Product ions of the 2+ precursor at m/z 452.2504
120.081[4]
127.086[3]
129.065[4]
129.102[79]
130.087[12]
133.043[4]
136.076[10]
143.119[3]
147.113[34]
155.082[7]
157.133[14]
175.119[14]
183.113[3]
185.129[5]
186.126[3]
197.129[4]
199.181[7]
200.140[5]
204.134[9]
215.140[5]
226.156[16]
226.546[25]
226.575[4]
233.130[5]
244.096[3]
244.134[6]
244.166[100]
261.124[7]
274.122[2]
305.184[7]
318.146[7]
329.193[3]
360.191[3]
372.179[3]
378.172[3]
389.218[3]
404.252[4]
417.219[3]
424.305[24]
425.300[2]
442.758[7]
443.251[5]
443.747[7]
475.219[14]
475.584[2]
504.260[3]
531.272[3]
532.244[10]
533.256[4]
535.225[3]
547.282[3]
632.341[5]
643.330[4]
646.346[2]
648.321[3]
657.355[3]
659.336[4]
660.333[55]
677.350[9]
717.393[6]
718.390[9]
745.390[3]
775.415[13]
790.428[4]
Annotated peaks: 147.113 y1; 244.166 y2; 718.390 y6; 186.126 b2; 660.333 b6; 129.102 y1-H2O; 130.087 y1-NH3; 226.156 y2-H2O; 632.341 a6; 443.251 precursor-H2O++; 318.146 internal GPY; 360.191 internal PYV; 475.219 internal PYVD; 136.076 imm Y
Proposed sequence: KGPYVDPK
How sure: 60%
Alternatives: another sequence or form [40%]

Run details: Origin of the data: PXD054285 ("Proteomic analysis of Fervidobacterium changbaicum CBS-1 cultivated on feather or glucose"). Source species: Fervidobacterium changbaicum. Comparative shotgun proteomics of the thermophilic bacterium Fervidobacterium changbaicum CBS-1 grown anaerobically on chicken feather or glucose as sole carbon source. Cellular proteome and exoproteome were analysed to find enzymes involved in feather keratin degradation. The sample: strain: CBS-1; genome: CP026721. Enzymatic digestion was performed using trypsin. Run on Orbitrap Exploris 480.